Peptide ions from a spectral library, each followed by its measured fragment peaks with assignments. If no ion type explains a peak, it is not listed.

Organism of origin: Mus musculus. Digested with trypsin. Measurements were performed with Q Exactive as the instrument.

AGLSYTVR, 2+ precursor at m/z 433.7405
72.08 6 Imm-V
74.06 1 Imm-T
86.10 100 Imm-L/I
101.07 5 a2
129.07 7 b2
136.08 6 Imm-Y
143.12 9 internal GL-CO
158.09 1 y1-NH3
171.11 3 internal GL
173.13 6 internal LS-CO
175.12 11 y1
201.12 6 internal LS
223.11 3 internal SY-CO
240.14 1 internal GLS-H2O
242.15 3 b3
251.10 2 internal SY
257.16 2 y2-NH3
258.14 2 internal GLS
274.19 4 y2
304.17 2 y5-H2O 2+
311.17 1 b4-H2O
334.14 1 internal SYT-H2O
352.15 1 internal SYT
358.21 1 y3-NH3
375.24 7 y3
389.22 1 y7-H2O 2+
521.28 1 y4-NH3
538.30 12 y4
607.32 1 y5-H2O
625.33 31 y5
738.41 3 y6
795.43 4 y7
Estimated probability: 99%

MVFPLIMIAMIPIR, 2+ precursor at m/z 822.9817
120.08 32 Imm-F
175.12 16 y1
203.12 72 a2
211.14 66 internal PL
324.23 19 internal PLI
385.25 20 y3
700.41 27 y6
813.50 24 y7
944.55 100 y8
945.53 30 b8
1057.63 37 y9
1267.77 58 y11
Estimated probability: 99%

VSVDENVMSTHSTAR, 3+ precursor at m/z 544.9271
159.11 74 a2
169.10 8 b2-H2O
175.12 35 y1
187.11 47 b2
215.10 16 internal VD
217.08 7 internal DE-CO
244.09 7 internal EN
245.08 29 internal DE
268.17 6 b3-H2O
302.13 8 internal SVD
336.68 5 y6 2+
347.20 6 y3
359.12 37 internal DEN
380.19 5 y7 2+
434.24 23 y4
445.71 6 y8 2+
458.19 21 internal VDEN
495.25 6 y9 2+
571.30 25 y5
608.28 7 y11-NH3 2+
672.35 26 y6
674.30 15 y12 2+
723.84 5 y13 2+
759.38 80 y7
767.36 8 y14 2+
890.42 100 y8
989.49 19 y9
Estimated probability: 99%

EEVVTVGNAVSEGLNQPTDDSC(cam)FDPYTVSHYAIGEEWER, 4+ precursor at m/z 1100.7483
340.15 37 b3-H2O
342.18 23 internal VGNA
358.16 76 b3
425.22 13 internal TVSH
429.16 15 internal PTDD
457.23 26 b4
490.24 31 y3
540.27 71 b5-H2O
558.27 29 b5
619.28 14 y4
639.34 14 b6-H2O
645.30 10 y10 2+
805.35 68 y6
881.44 11 b9-H2O
899.44 12 b9
918.44 26 y7
918.93 97 y15 2+
925.39 12 y23 3+
976.43 10 y16 2+
989.47 61 y8
1152.53 49 y9
1173.51 25 y19 2+
1231.02 11 y20 2+
1288.54 25 y21 2+
1289.58 44 y10
1376.64 74 y11
1379.09 13 y23-NH3 2+
1387.60 83 y23 2+
1576.73 14 y13
1836.85 100 y15
Estimated probability: 99%